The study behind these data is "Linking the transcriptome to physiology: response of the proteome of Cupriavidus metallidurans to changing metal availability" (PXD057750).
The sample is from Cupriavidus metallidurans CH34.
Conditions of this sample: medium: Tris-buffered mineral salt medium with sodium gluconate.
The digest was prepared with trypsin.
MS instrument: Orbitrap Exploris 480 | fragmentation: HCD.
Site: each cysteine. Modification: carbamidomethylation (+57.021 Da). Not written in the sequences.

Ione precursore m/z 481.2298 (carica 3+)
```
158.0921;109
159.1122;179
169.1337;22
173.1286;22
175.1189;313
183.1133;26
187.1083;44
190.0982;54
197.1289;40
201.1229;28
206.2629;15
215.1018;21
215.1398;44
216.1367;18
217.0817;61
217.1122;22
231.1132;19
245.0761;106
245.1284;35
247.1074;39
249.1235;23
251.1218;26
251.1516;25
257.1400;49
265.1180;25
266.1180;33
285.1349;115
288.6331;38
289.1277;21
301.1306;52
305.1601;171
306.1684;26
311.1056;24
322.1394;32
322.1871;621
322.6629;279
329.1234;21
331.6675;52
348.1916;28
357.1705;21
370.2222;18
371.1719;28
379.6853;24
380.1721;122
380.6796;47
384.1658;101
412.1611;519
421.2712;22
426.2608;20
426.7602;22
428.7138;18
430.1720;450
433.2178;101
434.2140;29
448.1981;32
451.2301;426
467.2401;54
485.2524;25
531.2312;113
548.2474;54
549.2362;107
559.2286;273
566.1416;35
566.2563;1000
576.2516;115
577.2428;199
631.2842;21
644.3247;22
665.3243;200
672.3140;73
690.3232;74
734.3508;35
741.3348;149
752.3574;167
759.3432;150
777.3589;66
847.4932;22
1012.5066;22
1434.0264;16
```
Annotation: 158.0921 (y1-NH3), 159.1122 (int(SV-CO)), 173.1286 (int(IS-CO)), 175.1189 (y1), 183.1133 (int(IS-H2O)), 187.1083 (int(SV)), 201.1229 (int(IS)), 215.1018 (int(VD)), 217.0817 (int(DE-CO)), 217.1122 (y3-H2O++), 245.0761 (int(DE)), 257.1400 (int(HF-CO)), 265.1180 (a2), 285.1349 (int(HF)), 301.1306 (int(YH)), 305.1601 (y2-NH3), 322.1871 (y2), 348.1916 (int(FIS)), 380.1721 (b6-H2O++), 412.1611 (b3-H2O), 430.1720 (b3), 433.2178 (y3-H2O), 448.1981 (int(YHF)), 451.2301 (y3), 485.2524 (int(HFIS)), 548.2474 (y4-H2O), 559.2286 (b4-H2O), 566.2563 (y4), 577.2428 (b4), 665.3243 (y5), 672.3140 (b5-H2O), 690.3232 (b5), 734.3508 (y6-H2O), 752.3574 (y6), 759.3432 (b6-H2O), 777.3589 (b6), 1012.5066 (y8)
Match: EYHFISVDEFR
Probability: 99%
Modifications: none
Calculated mass: 1440.6674 Da
Intensity explained: 76%
Bond coverage: 8 of 10
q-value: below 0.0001
Precursor neutral mass: 1440.668 Da
Stretches of unproven order: E1-H3